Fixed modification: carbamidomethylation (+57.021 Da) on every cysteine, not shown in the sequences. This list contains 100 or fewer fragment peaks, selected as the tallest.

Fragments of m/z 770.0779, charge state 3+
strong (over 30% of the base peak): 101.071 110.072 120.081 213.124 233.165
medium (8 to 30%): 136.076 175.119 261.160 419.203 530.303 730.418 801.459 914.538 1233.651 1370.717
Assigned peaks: 101.071 Imm-Q, 110.072 Imm-H, 120.081 Imm-F, 175.119 y1, 233.165 a2, 261.160 b2, 530.303 y4, 730.418 y6, 801.459 y7, 914.538 y8, 1233.651 y11, 1370.717 y12
Assignment: LFQPTHTIHGFDLASINIQR - very likely, 90%
Modified residues: none | Molecular formula: C105H162N30O29 | Calculated mass: 2307.2124 Da | Share of listed intensity explained: 87% | Cleavages seen: 8 of 19 | Source protein: Lactoperoxidase (Lpo, A0ABK0KX43) | Position in protein: 592-611 | Organism: Rattus norvegicus | Measured neutral mass: 2307.212 Da | Residues whose order the peaks leave open: L1-F2, Q3-I8, G10-D12, S15-I16, N17-Q19

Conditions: Sample: Rattus norvegicus. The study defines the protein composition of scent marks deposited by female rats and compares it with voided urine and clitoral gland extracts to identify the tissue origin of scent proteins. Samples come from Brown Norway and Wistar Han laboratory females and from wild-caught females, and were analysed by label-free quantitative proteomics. Scent marks, urine or clitoral gland extracts diluted in 25 mM ammonium bicarbonate, in-solution trypsin digestion; nanoLC C18 (50 cm) 3-40% acetonitrile gradient, Q Exactive or Q Exactive HF, DDA top-10 HCD, label-free quantification. Recorded for this sample: method: nanoLC-MS/MS, data-dependent acquisition, label-free. Proteins were proteolysed with trypsin.